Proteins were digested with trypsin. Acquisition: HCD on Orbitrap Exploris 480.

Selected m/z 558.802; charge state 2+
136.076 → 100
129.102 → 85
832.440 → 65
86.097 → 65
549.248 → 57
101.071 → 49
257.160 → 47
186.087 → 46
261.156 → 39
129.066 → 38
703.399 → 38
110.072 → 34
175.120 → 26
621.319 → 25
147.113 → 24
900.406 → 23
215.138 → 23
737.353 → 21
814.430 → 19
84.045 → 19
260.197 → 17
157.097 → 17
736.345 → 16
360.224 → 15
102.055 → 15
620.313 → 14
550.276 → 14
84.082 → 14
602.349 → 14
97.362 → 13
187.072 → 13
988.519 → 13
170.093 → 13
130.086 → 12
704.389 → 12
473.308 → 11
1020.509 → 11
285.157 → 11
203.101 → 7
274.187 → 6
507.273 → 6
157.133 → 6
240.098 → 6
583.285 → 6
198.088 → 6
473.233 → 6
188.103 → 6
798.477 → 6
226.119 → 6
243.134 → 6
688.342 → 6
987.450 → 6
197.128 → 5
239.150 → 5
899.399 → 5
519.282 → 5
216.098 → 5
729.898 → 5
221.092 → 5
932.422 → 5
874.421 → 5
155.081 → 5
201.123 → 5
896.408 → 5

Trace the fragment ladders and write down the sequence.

The precursor's neutral mass is 1115.589 Da, given m/z 558.802 and charge 2+.

The y series is read from the C-terminus and starts from water plus a proton (19.018):
y1 147.113: +128.095 = K
y2 261.156: +114.043 = N
y3 360.224: +99.068 = V
y4 473.308: +113.084 = L/I
y5 602.349: +129.041 = E
y6 703.399: +101.050 = T
y7 832.440: +129.041 = E
MH+ - last y ion: 284.16 = a gap (could be Q + R, in either order)

b series, reading in from the N-terminus, initial value a proton (1.007):
b? 129.066: +128.059 = a gap (could be Q, or A + G, in either order)
b? 186.087: +57.021 = G
b? 285.157: +99.070 = V

Putting the steps together: <128.059>GVETELVNK. This is not a full sequence. Read L as L or I.

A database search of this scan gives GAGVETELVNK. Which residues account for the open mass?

128.059: GA, 128.059 by calculation
Total: 1115.582 Da calculated, 1115.589 Da from the precursor.

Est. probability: 0.90
Ion assignments: 129.102 (y1-H2O+) | 832.440 (y7+) | 86.097 (Imm-L/I) | 101.071 (a2+) | 257.160 (a4+) | 186.087 (b3+) | 261.156 (y2+) | 129.066 (b2+) | 703.399 (y6+) | 147.113 (y1+) | 814.430 (y7-H2O+) | 84.045 (Imm-E-H2O) | 360.224 (y3+) | 102.055 (Imm-E) | 84.082 (Imm-K-NH3) | 602.349 (y5+) | 130.086 (y1-NH3+) | 473.308 (y4+) | 285.157 (b4+)